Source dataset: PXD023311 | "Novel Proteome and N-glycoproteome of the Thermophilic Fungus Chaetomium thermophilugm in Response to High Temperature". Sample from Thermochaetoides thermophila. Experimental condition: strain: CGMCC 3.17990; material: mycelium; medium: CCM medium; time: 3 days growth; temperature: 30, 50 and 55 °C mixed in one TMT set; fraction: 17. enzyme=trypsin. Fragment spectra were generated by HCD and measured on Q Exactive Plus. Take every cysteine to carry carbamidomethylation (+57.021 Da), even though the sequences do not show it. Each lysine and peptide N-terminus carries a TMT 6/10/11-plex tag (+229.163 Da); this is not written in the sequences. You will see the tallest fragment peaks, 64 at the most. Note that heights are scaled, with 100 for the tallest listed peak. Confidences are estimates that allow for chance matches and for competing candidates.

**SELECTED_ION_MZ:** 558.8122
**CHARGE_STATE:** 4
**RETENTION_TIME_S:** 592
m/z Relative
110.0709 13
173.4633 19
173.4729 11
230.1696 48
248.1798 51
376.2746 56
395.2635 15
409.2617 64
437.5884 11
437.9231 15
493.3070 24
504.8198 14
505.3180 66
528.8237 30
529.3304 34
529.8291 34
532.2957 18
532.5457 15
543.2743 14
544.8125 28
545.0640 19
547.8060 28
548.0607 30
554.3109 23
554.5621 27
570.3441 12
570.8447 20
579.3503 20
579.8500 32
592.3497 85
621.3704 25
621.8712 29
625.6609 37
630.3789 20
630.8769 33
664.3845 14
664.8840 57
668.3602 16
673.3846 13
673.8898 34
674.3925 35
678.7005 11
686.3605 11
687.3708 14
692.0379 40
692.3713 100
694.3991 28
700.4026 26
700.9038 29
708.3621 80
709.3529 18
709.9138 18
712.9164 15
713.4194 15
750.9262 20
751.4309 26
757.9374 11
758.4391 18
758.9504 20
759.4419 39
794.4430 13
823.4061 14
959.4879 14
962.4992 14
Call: unidentified
Observed mass: 2231.220 Da